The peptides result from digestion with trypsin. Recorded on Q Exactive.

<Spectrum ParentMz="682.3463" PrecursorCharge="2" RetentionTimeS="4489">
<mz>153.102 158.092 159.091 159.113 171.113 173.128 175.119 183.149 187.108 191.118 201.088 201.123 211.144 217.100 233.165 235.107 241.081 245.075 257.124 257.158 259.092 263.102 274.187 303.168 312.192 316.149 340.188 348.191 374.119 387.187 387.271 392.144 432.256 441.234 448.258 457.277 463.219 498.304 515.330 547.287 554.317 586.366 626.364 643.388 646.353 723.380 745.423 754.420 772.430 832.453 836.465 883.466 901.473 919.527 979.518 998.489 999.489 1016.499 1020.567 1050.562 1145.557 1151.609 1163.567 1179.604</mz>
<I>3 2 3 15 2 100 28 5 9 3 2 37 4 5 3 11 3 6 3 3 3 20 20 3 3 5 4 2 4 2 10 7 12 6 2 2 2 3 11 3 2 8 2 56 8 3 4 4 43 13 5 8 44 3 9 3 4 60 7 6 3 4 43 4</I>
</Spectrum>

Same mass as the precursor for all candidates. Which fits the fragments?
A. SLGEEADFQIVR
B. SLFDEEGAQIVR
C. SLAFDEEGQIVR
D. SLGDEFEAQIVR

Final answer: B, SLFDEEGAQIVR. Counting the matched b and y ions gives 7 for A, 13 for B, 6 for C and 7 for D.

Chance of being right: 0.99
Peak annotations:
175.119: y1
274.187: y2
387.271: y3
515.330: y4
586.366: y5
643.388: y6
772.430: y7
901.473: y8
1016.499: y9
1163.567: y10
201.123: b2
348.191: b3
463.219: b4
158.092: y1-NH3
257.158: y2-NH3
498.304: y4-NH3
626.364: y6-NH3
754.420: y7-H2O
883.466: y8-H2O
998.489: y9-H2O
1145.557: y10-H2O
173.128: a2
235.107: internal-FD-CO
241.081: internal-EE-H2O
245.075: internal-DE
257.124: internal-GAQ
259.092: internal-EE
263.102: internal-FD
374.119: internal-DEE
392.144: internal-FDE